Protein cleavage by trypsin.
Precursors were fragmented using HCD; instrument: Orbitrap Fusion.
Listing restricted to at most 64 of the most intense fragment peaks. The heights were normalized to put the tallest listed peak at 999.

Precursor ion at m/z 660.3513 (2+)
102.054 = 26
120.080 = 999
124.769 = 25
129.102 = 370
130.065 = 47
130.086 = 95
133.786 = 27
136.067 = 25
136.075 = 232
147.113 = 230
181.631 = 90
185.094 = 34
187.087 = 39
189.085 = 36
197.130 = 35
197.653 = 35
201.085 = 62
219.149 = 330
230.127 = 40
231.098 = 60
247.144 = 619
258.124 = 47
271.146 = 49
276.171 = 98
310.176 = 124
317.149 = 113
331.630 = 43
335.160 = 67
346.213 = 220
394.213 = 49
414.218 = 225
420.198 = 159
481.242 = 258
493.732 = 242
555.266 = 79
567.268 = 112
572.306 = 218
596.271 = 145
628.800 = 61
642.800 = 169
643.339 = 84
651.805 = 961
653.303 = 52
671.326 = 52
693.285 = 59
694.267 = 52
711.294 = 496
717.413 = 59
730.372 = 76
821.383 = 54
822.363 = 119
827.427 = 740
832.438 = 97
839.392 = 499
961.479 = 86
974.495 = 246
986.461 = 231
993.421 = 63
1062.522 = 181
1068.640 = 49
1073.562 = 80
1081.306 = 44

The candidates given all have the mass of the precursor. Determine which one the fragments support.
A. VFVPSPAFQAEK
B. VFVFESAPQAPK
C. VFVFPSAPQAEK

C. Totals of matched b and y ions: 5 for A, 7 for B and 10 for C.

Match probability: 99%
Fragment assignments: 102.05 E immonium, 120.08 F immonium, 129.10 y1-H2O, 130.09 y1-NH3, 147.11 y1, 185.09 int. PS, 201.09 int. AE, 219.15 a2, 247.14 b2, 346.21 b3, 394.21 int. FVF, 414.22 y8 2+, 481.24 int. PSAPQ, 572.31 y5, 643.34 y6, 730.37 y7, 827.43 y8, 974.50 y9, 1073.56 y10